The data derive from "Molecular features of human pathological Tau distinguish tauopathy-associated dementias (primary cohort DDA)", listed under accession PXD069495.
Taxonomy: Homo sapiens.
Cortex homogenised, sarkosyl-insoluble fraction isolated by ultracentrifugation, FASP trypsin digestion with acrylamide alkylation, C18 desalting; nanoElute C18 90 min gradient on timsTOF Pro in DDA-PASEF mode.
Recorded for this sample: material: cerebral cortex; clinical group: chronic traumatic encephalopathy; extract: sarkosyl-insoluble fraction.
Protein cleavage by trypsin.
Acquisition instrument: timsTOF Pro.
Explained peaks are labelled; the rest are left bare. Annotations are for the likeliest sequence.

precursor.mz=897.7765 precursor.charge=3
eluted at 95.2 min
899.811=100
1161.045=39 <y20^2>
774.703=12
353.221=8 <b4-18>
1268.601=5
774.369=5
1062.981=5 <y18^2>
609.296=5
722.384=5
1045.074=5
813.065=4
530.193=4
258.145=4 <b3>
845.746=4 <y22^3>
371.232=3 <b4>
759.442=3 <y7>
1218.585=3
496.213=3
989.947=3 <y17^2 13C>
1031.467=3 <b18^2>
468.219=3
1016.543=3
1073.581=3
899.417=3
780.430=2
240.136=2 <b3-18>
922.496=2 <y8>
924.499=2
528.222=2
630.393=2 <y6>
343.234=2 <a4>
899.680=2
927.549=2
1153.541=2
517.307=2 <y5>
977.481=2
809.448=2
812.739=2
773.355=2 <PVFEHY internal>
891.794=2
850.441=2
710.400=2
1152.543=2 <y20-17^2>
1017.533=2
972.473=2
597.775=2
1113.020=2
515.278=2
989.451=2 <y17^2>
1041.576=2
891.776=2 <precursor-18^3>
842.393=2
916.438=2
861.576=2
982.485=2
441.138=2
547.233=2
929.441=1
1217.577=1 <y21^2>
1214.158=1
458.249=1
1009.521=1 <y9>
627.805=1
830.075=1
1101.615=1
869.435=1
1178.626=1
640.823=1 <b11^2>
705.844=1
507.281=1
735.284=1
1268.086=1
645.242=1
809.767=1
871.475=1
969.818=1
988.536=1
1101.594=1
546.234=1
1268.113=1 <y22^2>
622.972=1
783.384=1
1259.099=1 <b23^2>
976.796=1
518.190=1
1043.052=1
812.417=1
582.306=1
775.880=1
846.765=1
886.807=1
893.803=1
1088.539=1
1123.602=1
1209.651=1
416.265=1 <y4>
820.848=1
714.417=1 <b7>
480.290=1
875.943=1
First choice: GVTLPVFEHYHEGTDSYELTGLAR (99%)
PTMs: none
Mass error: +3.7 ppm
Explained intensity: 28%
Bond coverage: 13 of 23
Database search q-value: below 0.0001
Protein match: V-type proton ATPase subunit D (ATP6V1D, Q9Y5K8)
Residues: 103-126
Species: Homo sapiens
Specificity: one end was not made by the enzyme